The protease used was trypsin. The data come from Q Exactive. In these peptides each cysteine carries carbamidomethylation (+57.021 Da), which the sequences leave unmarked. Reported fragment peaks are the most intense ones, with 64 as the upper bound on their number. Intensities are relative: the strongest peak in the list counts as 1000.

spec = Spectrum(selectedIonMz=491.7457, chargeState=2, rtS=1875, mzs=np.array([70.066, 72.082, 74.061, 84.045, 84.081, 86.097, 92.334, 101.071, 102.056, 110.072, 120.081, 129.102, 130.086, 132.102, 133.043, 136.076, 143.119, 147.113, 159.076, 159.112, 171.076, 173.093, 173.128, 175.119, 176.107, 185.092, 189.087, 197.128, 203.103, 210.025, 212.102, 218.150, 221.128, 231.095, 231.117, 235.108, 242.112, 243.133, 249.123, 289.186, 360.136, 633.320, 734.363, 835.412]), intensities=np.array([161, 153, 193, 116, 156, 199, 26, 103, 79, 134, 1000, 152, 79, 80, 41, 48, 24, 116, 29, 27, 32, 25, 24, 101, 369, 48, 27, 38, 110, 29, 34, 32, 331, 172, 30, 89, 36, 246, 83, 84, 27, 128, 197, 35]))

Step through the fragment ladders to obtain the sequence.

For the precursor at m/z 491.7457 in charge state 2+, the neutral mass is 981.477 Da.

y-ion ladder, read starting at the C-terminus, from H2O plus a proton (19.018):
y1 147.113: +128.095 = K
y2 218.150: +71.037 = A
y3 289.186: +71.036 = A
y? 633.320: +344.134 = a stretch that the mass alone does not identify
y? 734.363: +101.043 = T
y? 835.412: +101.049 = T
Remainder from the last y ion to MH+: 147.07 = F

Reading, N- to C-terminus: FTT<344.134>AAK (unresolved stretches are given as masses).

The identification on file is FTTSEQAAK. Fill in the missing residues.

SEQ accounts for the 344.134 gap (calc. 344.133).
The whole peptide comes to 981.477 Da, against 981.477 measured.

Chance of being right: 0.99
Fragment annotation: 74.061 [imm T], 84.045 [imm E-H2O], 84.081 [imm K-NH3], 101.071 [imm Q], 102.056 [imm E], 120.081 [imm F], 129.102 [y1-H2O+], 130.086 [y1-NH3+], 147.113 [y1+], 171.076 [int TS-H2O], 185.092 [int TT-H2O], 189.087 [int TS], 203.103 [int TT], 218.150 [y2+], 221.128 [a2+], 249.123 [b2+], 289.186 [y3+], 633.320 [y6+], 734.363 [y7+], 835.412 [y8+]